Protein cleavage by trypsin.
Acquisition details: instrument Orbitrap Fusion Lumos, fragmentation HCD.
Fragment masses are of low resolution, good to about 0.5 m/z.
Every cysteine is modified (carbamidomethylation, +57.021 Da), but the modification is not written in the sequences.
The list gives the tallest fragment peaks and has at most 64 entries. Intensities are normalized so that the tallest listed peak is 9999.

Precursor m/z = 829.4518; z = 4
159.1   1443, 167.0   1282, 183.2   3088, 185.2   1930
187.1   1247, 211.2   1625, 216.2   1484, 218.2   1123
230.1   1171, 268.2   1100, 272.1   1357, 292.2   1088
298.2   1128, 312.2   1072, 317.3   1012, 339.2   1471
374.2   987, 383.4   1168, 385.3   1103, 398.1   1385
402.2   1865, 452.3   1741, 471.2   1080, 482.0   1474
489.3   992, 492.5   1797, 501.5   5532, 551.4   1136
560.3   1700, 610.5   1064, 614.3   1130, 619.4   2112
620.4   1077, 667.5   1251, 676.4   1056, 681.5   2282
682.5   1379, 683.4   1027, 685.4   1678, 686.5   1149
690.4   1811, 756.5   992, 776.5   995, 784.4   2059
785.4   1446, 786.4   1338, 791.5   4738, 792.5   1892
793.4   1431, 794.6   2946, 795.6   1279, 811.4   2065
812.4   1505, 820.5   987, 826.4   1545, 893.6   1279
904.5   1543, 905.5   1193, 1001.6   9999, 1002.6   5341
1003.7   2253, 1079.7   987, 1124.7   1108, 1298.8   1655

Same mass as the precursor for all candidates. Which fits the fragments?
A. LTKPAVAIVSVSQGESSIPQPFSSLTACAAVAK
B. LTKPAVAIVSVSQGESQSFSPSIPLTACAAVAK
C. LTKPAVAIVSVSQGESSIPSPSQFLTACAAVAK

Candidate B. Counting the matched b and y ions gives 17 for A, 20 for B and 18 for C.

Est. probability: 99%
Matched peaks: 187.1 is a2; 218.2 is y2; 317.3 is y3; 398.1 is b8^2; 501.5 is y10^2; 610.5 is b6; 619.4 is y6; 620.4 is y6+i; 676.4 is b14^2; 681.5 is b7; 690.4 is y7; 784.4 is b16^2; 791.5 is y8; 792.5 is y8+i; 794.6 is b8; 795.6 is b8+i; 893.6 is b9; 904.5 is y9; 1001.6 is y10; 1002.6 is y10+i; 1079.7 is b11; 1298.8 is y13